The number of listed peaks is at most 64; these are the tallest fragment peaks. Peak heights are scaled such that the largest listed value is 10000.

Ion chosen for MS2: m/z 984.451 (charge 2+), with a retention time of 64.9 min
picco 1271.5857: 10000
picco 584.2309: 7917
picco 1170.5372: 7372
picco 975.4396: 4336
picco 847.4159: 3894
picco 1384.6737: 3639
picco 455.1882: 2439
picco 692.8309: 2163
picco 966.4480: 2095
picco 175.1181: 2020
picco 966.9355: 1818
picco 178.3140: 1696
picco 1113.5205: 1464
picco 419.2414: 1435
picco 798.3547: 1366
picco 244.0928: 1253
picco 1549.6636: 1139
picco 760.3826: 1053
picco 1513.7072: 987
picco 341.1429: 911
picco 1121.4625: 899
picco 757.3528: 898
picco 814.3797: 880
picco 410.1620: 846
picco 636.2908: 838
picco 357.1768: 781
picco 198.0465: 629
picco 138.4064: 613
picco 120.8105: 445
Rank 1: (-17.03)-QTQNELTGEHSC(+125.05)IMIR
Est. probability: 99%
Next best: -
Modified residues: cyclisation to pyroglutamate on the N-terminus and N-ethylmaleimide on C12 | Molecular formula: C81H130N24O29S2 | Cleavages seen: 10 of 15 | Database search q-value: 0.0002 | Measured neutral mass: 1966.887 Da | Order not fixed by the main ion series: Q1-Q3, E9-H10, C12-I13, M14-I15
Fragment ions: y1 (175.12) | internal-NE (244.09) | b3 (341.14) | internal-NEL (357.18) | y3 (419.24) | b4 (455.19) | b5 (584.23) | y10^2+ (636.29) | y11^2+ (692.83) | y12^2+ (757.35) | y5 (760.38) | b7 (798.35) | y13^2+ (814.38) | y6 (847.42) | y7-18 (966.45) | parent-18^2+ (975.44) | y8 (1113.52) | y9 (1170.54) | y10 (1271.59) | y11 (1384.67) | y12 (1513.71) | b13 (1549.66)

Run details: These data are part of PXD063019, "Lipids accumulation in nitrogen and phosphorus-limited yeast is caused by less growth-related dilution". The study covers Yarrowia lipolytica and Rhodotorula toruloides. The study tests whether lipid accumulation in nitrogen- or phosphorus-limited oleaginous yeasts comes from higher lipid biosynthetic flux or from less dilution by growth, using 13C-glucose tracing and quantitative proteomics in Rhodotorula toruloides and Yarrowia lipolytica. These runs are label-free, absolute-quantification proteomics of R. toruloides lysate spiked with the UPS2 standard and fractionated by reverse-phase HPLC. The protease used was trypsin. Fragmentation | HCD.